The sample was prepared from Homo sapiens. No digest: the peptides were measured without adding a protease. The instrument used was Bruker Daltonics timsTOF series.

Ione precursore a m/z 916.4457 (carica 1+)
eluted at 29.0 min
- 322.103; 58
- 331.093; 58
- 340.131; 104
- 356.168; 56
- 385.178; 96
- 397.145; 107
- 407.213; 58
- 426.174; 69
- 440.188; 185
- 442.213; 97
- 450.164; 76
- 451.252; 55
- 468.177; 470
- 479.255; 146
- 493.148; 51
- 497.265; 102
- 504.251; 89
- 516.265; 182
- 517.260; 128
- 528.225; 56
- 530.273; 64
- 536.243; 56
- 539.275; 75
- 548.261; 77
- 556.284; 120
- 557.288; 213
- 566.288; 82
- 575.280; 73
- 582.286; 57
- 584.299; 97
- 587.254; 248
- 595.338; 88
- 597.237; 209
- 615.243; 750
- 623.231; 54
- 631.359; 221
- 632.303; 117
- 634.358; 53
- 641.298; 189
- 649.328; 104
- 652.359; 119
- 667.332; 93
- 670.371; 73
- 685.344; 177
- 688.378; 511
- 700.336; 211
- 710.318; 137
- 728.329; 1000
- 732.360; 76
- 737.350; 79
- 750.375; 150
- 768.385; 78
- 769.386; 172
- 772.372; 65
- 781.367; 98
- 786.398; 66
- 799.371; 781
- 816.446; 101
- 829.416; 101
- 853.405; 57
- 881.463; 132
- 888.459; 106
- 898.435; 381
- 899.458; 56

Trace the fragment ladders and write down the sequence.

Given a precursor m/z of 916.4457 and a charge of 1+, the neutral mass equals 915.438 Da.

b series from the N-terminal end, starting value H+ (1.007):
b? 340.131: +339.124 = residues left unassigned
b? 397.145: +57.014 = G
b? 468.177: +71.032 = A
b? 615.243: +147.066 = F
b? 728.329: +113.086 = L/I
b? 799.371: +71.042 = A
From the last b ion to the whole peptide (MH+, less water): 99.06 = V

The steps fix <339.124>GAFLAV, where a mass stands for residues that they leave open. Any L could be I.

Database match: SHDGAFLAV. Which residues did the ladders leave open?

- SHD: calculated 339.118, observed 339.124
Peptide mass: 915.445 Da (calculated).

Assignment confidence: very high, 99%
Peak annotations:
340.131	b(3)
397.145	b(4)
440.188	a(5)
450.164	b(5)-H2O
468.177	b(5)
587.254	a(6)
597.237	b(6)-H2O
615.243	b(6)
700.336	a(7)
710.318	b(7)-H2O
728.329	b(7)
781.367	b(8)-H2O
799.371	b(8)
829.416	y(8)
898.435	precursor-H2O